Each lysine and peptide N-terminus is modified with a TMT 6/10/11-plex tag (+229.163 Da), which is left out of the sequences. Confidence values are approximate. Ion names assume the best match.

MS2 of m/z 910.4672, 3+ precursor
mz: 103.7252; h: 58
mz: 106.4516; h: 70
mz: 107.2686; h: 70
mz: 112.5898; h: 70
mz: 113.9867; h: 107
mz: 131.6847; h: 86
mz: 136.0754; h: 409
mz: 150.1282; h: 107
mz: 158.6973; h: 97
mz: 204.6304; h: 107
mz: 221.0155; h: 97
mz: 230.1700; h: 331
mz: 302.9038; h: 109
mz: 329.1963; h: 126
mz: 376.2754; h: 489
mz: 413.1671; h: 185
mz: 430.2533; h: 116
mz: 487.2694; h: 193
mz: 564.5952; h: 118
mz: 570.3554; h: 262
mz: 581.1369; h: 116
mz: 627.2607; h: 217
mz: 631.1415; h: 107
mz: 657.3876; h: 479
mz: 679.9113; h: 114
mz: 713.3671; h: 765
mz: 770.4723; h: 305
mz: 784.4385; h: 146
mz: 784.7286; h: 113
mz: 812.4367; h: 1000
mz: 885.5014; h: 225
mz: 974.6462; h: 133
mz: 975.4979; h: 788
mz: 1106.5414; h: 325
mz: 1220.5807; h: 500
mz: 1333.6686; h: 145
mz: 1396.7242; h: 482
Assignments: y1+ +K at 376.2754, y3+ +GH at 570.3554, y4+ +S at 657.3876, y4++ at 329.1963, y5+ +I at 770.4723, y6+ +D at 885.5014, y11+ at 1396.7242, b2+ +AE at 430.2533, b3+ +G at 487.2694, b5+ +PE at 713.3671, b6+ +V at 812.4367, b7+ +Y at 975.4979, b8+ +M at 1106.5414, b9+ +N at 1220.5807, b10+ +L at 1333.6686, a6+ at 784.4385, int(EGPE) at 413.1671, int(PEADVD) at 627.2607, imm Y at 136.0754, tag ion at 230.1700
Suggested sequence: AEGPEVYMNLPEADVDISGHK - 99%
Elemental formula: C114[13C]8H191N27[15N]2O39S
Stretches of unproven order: A1-E2, P4-E5, P11-V15, G19-H20

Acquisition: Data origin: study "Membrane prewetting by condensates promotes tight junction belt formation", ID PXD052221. Species: Canis lupus familiaris. Time-resolved APEX2 proximity proteomics of ZO-1 in MDCK-II cells after a calcium switch, to follow how tight junction composition changes during belt assembly. Samples are compared with the calcium-depleted state (time zero) using TMT10plex labelling. Experimental condition: strain: MDCK-II. The protease used was trypsin. Source instrument: Orbitrap Fusion Lumos.